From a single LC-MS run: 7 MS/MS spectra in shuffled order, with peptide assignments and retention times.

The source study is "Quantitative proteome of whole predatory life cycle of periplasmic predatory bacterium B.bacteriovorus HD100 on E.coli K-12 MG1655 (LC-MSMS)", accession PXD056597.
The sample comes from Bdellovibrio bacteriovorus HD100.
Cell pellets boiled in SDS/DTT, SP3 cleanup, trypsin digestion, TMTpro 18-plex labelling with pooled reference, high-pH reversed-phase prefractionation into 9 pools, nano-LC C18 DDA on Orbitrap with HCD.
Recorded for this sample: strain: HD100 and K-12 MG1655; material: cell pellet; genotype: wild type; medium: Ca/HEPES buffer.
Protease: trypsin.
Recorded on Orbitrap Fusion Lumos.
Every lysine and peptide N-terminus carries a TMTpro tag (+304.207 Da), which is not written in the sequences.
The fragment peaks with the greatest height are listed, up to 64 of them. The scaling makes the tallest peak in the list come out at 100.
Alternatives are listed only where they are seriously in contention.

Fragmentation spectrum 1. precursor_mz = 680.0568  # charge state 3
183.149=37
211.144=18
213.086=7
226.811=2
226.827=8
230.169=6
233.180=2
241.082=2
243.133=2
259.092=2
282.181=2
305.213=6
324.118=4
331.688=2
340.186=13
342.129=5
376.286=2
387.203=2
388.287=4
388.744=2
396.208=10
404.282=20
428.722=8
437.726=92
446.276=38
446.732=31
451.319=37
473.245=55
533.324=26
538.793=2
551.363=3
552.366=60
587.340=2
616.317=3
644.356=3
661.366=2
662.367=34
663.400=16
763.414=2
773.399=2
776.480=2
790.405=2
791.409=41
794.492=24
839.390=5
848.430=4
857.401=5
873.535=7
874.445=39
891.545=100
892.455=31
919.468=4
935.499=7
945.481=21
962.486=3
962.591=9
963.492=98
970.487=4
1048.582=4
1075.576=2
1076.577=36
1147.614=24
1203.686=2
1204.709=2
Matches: {"VEEETALAPIETK": "99%"}
Assigned peaks:
183.149=37 <internal PI-CO>
211.144=18 <internal PI>
213.086=7 <?>
226.811=2 <?>
226.827=8 <?>
230.169=6 <?>
233.180=2 <?>
241.082=2 <internal EE-H2O>
243.133=2 <internal IE>
259.092=2 <internal EE>
282.181=2 <internal LAP>
305.213=6 <cleaved tag>
324.118=4 <?>
331.688=2 <?>
340.186=13 <internal PIE>
342.129=5 <?>
376.286=2 <a(1)>
387.203=2 <?>
388.287=4 <?>
388.744=2 <y(4)-H2O^2>
396.208=10 <?>
404.282=20 <b(1)>
428.722=8 <?>
437.726=92 <?>
446.276=38 <y(5)^2>
446.732=31 <?>
451.319=37 <y(1)>
473.245=55 <?>
533.324=26 <b(2)>
538.793=2 <?>
551.363=3 <?>
552.366=60 <y(2)>
587.340=2 <?>
616.317=3 <?>
644.356=3 <b(3)-H2O>
661.366=2 <?>
662.367=34 <b(3)>
663.400=16 <y(3)-H2O>
763.414=2 <a(4)>
773.399=2 <b(4)-H2O>
776.480=2 <y(4)-H2O>
790.405=2 <?>
791.409=41 <b(4)>
794.492=24 <y(4)>
839.390=5 <?>
848.430=4 <?>
857.401=5 <?>
873.535=7 <y(5)-H2O>
874.445=39 <b(5)-H2O>
891.545=100 <y(5)>
892.455=31 <b(5)>
919.468=4 <?>
935.499=7 <a(6)>
945.481=21 <b(6)-H2O>
962.486=3 <?>
962.591=9 <?>
963.492=98 <b(6)>
970.487=4 <?>
1048.582=4 <a(7)>
1075.576=2 <?>
1076.577=36 <b(7)>
1147.614=24 <b(8)>
1203.686=2 <?>
1204.709=2 <?>
Retention time: 68.0 min

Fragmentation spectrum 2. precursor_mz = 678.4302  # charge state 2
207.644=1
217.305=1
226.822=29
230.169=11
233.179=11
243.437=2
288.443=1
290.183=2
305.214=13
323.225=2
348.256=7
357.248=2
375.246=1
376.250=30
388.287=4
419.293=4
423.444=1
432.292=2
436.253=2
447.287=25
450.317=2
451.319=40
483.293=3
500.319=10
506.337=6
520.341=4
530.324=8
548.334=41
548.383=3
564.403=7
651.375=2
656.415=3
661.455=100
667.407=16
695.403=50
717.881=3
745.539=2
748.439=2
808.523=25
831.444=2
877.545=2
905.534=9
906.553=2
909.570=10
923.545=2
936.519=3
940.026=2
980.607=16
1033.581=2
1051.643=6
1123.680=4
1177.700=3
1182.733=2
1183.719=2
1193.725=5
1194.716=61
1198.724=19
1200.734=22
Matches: {"AATFPLK": "99%"}
Assigned peaks:
207.644=1 <?>
217.305=1 <?>
226.822=29 <?>
230.169=11 <?>
233.179=11 <?>
243.437=2 <?>
288.443=1 <?>
290.183=2 <?>
305.214=13 <cleaved tag>
323.225=2 <?>
348.256=7 <a(1)>
357.248=2 <?>
375.246=1 <?>
376.250=30 <b(1)>
388.287=4 <?>
419.293=4 <a(2)>
423.444=1 <?>
432.292=2 <?>
436.253=2 <?>
447.287=25 <b(2)>
450.317=2 <?>
451.319=40 <y(1)>
483.293=3 <?>
500.319=10 <?>
506.337=6 <?>
520.341=4 <a(3)>
530.324=8 <b(3)-H2O>
548.334=41 <b(3)>
548.383=3 <?>
564.403=7 <y(2)>
651.375=2 <?>
656.415=3 <?>
661.455=100 <y(3)>
667.407=16 <a(4)>
695.403=50 <b(4)>
717.881=3 <?>
745.539=2 <?>
748.439=2 <?>
808.523=25 <y(4)>
831.444=2 <?>
877.545=2 <a(6)>
905.534=9 <b(6)>
906.553=2 <?>
909.570=10 <y(5)>
923.545=2 <?>
936.519=3 <?>
940.026=2 <?>
980.607=16 <y(6)>
1033.581=2 <?>
1051.643=6 <?>
1123.680=4 <?>
1177.700=3 <?>
1182.733=2 <?>
1183.719=2 <?>
1193.725=5 <?>
1194.716=61 <?>
1198.724=19 <?>
1200.734=22 <?>
Retention time: 66.7 min

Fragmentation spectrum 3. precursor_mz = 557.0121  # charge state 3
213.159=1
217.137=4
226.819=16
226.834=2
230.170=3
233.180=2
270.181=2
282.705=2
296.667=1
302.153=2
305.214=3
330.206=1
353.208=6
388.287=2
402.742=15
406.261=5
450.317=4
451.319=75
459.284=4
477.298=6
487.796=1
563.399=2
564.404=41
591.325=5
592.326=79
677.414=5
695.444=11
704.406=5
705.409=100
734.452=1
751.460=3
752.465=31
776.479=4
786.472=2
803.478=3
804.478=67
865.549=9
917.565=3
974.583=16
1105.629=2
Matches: {"TADIVLGMIK": "99%"}
Assigned peaks:
213.159=1 <internal IV>
217.137=4 <?>
226.819=16 <?>
226.834=2 <?>
230.170=3 <?>
233.180=2 <?>
270.181=2 <internal VLG>
282.705=2 <y(2)^2>
296.667=1 <?>
302.153=2 <internal LGM>
305.214=3 <cleaved tag>
330.206=1 <?>
353.208=6 <?>
388.287=2 <?>
402.742=15 <?>
406.261=5 <b(1)>
450.317=4 <?>
451.319=75 <y(1)>
459.284=4 <b(2)-H2O>
477.298=6 <b(2)>
487.796=1 <?>
563.399=2 <?>
564.404=41 <y(2)>
591.325=5 <?>
592.326=79 <b(3)>
677.414=5 <a(4)>
695.444=11 <y(3)>
704.406=5 <?>
705.409=100 <b(4)>
734.452=1 <y(4)-H2O>
751.460=3 <?>
752.465=31 <y(4)>
776.479=4 <a(5)>
786.472=2 <b(5)-H2O>
803.478=3 <?>
804.478=67 <b(5)>
865.549=9 <y(5)>
917.565=3 <b(6)>
974.583=16 <b(7)>
1105.629=2 <b(8)>
Retention time: 85.9 min

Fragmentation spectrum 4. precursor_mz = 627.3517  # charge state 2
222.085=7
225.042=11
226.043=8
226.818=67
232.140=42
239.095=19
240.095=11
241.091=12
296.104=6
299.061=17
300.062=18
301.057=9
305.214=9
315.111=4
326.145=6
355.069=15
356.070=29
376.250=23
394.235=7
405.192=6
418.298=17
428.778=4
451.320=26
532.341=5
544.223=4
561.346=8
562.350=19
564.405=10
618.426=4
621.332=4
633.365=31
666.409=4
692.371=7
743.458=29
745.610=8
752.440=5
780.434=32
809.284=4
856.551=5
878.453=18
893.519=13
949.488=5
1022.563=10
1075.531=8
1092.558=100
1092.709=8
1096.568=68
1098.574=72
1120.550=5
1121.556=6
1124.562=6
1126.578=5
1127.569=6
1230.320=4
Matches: {"AWAFLEGR": "99%"}
Assigned peaks:
222.085=7 <?>
225.042=11 <?>
226.043=8 <?>
226.818=67 <?>
232.140=42 <y(2)>
239.095=19 <?>
240.095=11 <?>
241.091=12 <?>
296.104=6 <?>
299.061=17 <?>
300.062=18 <?>
301.057=9 <?>
305.214=9 <cleaved tag>
315.111=4 <?>
326.145=6 <?>
355.069=15 <?>
356.070=29 <?>
376.250=23 <b(1)>
394.235=7 <?>
405.192=6 <internal WAF>
418.298=17 <?>
428.778=4 <?>
451.320=26 <?>
532.341=5 <?>
544.223=4 <?>
561.346=8 <?>
562.350=19 <?>
564.405=10 <?>
618.426=4 <?>
621.332=4 <y(5)>
633.365=31 <b(3)>
666.409=4 <?>
692.371=7 <y(6)>
743.458=29 <?>
745.610=8 <?>
752.440=5 <a(4)>
780.434=32 <b(4)>
809.284=4 <?>
856.551=5 <?>
878.453=18 <y(7)>
893.519=13 <b(5)>
949.488=5 <?>
1022.563=10 <b(6)>
1075.531=8 <?>
1092.558=100 <?>
1092.709=8 <?>
1096.568=68 <?>
1098.574=72 <?>
1120.550=5 <?>
1121.556=6 <?>
1124.562=6 <?>
1126.578=5 <?>
1127.569=6 <?>
1230.320=4 <?>
Retention time: 79.6 min

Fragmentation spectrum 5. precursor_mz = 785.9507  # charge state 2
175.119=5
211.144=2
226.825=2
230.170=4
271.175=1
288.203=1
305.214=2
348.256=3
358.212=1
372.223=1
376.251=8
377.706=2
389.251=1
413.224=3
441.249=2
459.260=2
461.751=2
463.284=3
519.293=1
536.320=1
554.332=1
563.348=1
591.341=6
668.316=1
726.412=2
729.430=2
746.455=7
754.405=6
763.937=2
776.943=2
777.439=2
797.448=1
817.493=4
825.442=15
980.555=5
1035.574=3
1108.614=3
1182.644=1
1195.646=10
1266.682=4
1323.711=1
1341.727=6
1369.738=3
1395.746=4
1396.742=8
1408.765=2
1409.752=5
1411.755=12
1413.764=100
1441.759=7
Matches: {"ASQYAPLFTLR": "99%"}
Assigned peaks:
175.119=5 <y(1)>
211.144=2 <?>
226.825=2 <?>
230.170=4 <?>
271.175=1 <y(2)-NH3>
288.203=1 <y(2)>
305.214=2 <cleaved tag>
348.256=3 <a(1)>
358.212=1 <internal PLF>
372.223=1 <y(3)-NH3>
376.251=8 <b(1)>
377.706=2 <?>
389.251=1 <y(3)>
413.224=3 <?>
441.249=2 <?>
459.260=2 <internal PLFT>
461.751=2 <?>
463.284=3 <b(2)>
519.293=1 <y(4)-NH3>
536.320=1 <y(4)>
554.332=1 <?>
563.348=1 <a(3)>
591.341=6 <b(3)>
668.316=1 <?>
726.412=2 <a(4)>
729.430=2 <y(6)-NH3>
746.455=7 <y(6)>
754.405=6 <b(4)>
763.937=2 <?>
776.943=2 <parent-H2O^2>
777.439=2 <parent-NH3^2>
797.448=1 <a(5)>
817.493=4 <y(7)>
825.442=15 <b(5)>
980.555=5 <y(8)>
1035.574=3 <b(7)>
1108.614=3 <y(9)>
1182.644=1 <b(8)>
1195.646=10 <y(10)>
1266.682=4 <?>
1323.711=1 <?>
1341.727=6 <?>
1369.738=3 <?>
1395.746=4 <?>
1396.742=8 <?>
1408.765=2 <?>
1409.752=5 <?>
1411.755=12 <?>
1413.764=100 <?>
1441.759=7 <?>
Retention time: 78.9 min

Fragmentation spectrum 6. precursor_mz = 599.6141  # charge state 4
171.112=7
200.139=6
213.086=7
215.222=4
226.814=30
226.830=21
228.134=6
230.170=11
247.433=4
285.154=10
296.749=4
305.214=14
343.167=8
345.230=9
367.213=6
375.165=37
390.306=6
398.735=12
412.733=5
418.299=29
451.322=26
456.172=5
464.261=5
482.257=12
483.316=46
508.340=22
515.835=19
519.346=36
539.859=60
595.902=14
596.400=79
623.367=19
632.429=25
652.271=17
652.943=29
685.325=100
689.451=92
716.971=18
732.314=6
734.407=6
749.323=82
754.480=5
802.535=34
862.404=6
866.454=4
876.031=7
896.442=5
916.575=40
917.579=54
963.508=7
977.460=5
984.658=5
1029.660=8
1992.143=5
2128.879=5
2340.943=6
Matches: {"IKDLILQPDQDGK": "99%"}
Assigned peaks:
171.112=7 <?>
200.139=6 <?>
213.086=7 <?>
215.222=4 <?>
226.814=30 <?>
226.830=21 <?>
228.134=6 <?>
230.170=11 <?>
247.433=4 <?>
285.154=10 <?>
296.749=4 <?>
305.214=14 <cleaved tag>
343.167=8 <?>
345.230=9 <?>
367.213=6 <y(4)-H2O^2>
375.165=37 <?>
390.306=6 <a(1)>
398.735=12 <?>
412.733=5 <?>
418.299=29 <b(1)>
451.322=26 <y(1)>
456.172=5 <internal PDQD>
464.261=5 <?>
482.257=12 <y(6)^2>
483.316=46 <b(3)^2>
508.340=22 <y(2)>
515.835=19 <?>
519.346=36 <?>
539.859=60 <b(4)^2>
595.902=14 <?>
596.400=79 <b(5)^2>
623.367=19 <y(3)>
632.429=25 <?>
652.271=17 <?>
652.943=29 <b(6)^2>
685.325=100 <?>
689.451=92 <?>
716.971=18 <b(7)^2>
732.314=6 <?>
734.407=6 <?>
749.323=82 <?>
754.480=5 <?>
802.535=34 <?>
862.404=6 <?>
866.454=4 <y(5)>
876.031=7 <?>
896.442=5 <?>
916.575=40 <?>
917.579=54 <?>
963.508=7 <y(6)>
977.460=5 <?>
984.658=5 <?>
1029.660=8 <?>
1992.143=5 <?>
2128.879=5 <?>
2340.943=6 <?>
Retention time: 75.6 min

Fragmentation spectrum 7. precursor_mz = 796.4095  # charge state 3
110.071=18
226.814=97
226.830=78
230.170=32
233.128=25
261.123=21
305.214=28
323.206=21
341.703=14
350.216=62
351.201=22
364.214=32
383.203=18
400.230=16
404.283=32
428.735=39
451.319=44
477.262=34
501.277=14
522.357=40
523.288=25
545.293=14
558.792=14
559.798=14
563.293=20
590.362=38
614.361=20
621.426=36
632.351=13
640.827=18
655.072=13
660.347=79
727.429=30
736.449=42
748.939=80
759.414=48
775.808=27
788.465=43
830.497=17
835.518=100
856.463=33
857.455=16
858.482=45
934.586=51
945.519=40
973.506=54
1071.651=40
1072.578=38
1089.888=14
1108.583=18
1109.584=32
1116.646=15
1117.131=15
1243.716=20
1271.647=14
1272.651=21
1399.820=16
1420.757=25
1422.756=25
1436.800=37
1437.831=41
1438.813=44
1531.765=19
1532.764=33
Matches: {"VWHEPYYYSMIITPQR": "99%"}
Assigned peaks:
110.071=18 <imm. H>
226.814=97 <?>
226.830=78 <?>
230.170=32 <?>
233.128=25 <?>
261.123=21 <?>
305.214=28 <cleaved tag>
323.206=21 <?>
341.703=14 <?>
350.216=62 <?>
351.201=22 <?>
364.214=32 <b(3)^2>
383.203=18 <y(3)-NH3>
400.230=16 <y(3)>
404.283=32 <b(1)>
428.735=39 <b(4)^2>
451.319=44 <?>
477.262=34 <b(5)^2>
501.277=14 <y(4)>
522.357=40 <?>
523.288=25 <?>
545.293=14 <?>
558.792=14 <b(6)^2>
559.798=14 <?>
563.293=20 <?>
590.362=38 <b(2)>
614.361=20 <y(5)>
621.426=36 <?>
632.351=13 <?>
640.827=18 <?>
655.072=13 <?>
660.347=79 <?>
727.429=30 <?>
736.449=42 <?>
748.939=80 <?>
759.414=48 <?>
775.808=27 <?>
788.465=43 <?>
830.497=17 <?>
835.518=100 <?>
856.463=33 <b(4)>
857.455=16 <?>
858.482=45 <y(7)>
934.586=51 <?>
945.519=40 <y(8)>
973.506=54 <?>
1071.651=40 <?>
1072.578=38 <?>
1089.888=14 <?>
1108.583=18 <y(9)>
1109.584=32 <?>
1116.646=15 <?>
1117.131=15 <?>
1243.716=20 <?>
1271.647=14 <y(10)>
1272.651=21 <y(10)+i>
1399.820=16 <?>
1420.757=25 <?>
1422.756=25 <?>
1436.800=37 <?>
1437.831=41 <?>
1438.813=44 <?>
1531.765=19 <y(12)>
1532.764=33 <y(12)+i>
Retention time: 79.5 min